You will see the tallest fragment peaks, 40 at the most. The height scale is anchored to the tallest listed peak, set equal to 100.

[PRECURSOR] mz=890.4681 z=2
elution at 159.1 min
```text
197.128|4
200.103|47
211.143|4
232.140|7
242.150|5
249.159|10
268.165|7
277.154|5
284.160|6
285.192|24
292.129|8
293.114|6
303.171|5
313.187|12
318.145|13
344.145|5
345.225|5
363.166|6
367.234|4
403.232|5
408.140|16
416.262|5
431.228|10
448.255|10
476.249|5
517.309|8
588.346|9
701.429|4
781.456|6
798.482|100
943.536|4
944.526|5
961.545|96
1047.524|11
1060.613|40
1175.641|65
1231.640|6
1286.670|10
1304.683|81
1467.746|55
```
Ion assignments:
m/z 232.140: y2 +GR
m/z 345.225: y3 +L
m/z 416.262: y4 +A
m/z 517.309: y5 +T
m/z 588.346: y6 +A
m/z 701.429: y7 +L
m/z 798.482: y8 +P
m/z 961.545: y9 +Y
m/z 1060.613: y10 +V
m/z 1175.641: y11 +D
m/z 1304.683: y12 +E
m/z 1467.746: y13 +Y
m/z 200.103: b3 +AGA
m/z 313.187: b4 +L
m/z 476.249: b5 +Y
m/z 781.456: y8-NH3
m/z 943.536: y9-H2O
m/z 944.526: y9-NH3
m/z 1286.670: y12-H2O
m/z 285.192: a4
m/z 448.255: a5
m/z 211.143: int PL
m/z 242.150: int GAL
m/z 249.159: int LY-CO
m/z 277.154: int LY
m/z 293.114: int YE
m/z 344.145: int EDV
m/z 408.140: int YED
Shortlist:
  AGALYEDVYPLATALGR	0.99
Precursor mass error: +0.8 ppm
Intensity explained: 88%
Cleavages seen: 13 of 16
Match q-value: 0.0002
Protein match: Argininosuccinate synthase (argG, Q8KDE0)
Residues: 80-96
Protein's organism: Chlorobaculum tepidum
Neutral mass: 1778.922 Da

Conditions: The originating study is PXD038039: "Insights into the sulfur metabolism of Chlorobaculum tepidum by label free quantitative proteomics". Species of origin: Chlorobaculum tepidum TLS. Experimental condition: material: whole cell lysate; time: 20 hours post incubation. Digestion of the proteins employed trypsin. Fragmentation used: HCD.